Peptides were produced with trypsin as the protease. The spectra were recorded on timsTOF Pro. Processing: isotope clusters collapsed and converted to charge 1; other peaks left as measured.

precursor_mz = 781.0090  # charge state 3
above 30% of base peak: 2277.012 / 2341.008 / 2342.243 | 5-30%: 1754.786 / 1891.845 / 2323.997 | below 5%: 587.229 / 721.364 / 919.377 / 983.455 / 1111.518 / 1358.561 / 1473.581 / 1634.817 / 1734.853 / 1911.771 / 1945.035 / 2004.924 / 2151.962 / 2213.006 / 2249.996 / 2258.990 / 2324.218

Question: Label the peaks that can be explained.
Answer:
- 721.364: y6
- 983.455: y8
- 1111.518: y9
- 1754.786: y15
- 1891.845: y16
- 2004.924: y17
- 2151.962: y18
- 587.229: b4
- 919.377: b7
- 1358.561: b11
- 1473.581: b12
- 1911.771: b16
- 2341.008: parent

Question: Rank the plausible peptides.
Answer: [+42.0106]-M[+15.9949]M[+15.9949]IHGFQSSHQDFSFGPWK (99%)

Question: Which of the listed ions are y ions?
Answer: y6, y8, y9, y15, y16, y17 and y18.

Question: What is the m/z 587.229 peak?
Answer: The m/z 587.229 peak is b4, meaning the first 4 residues (MMIH), charge 1+.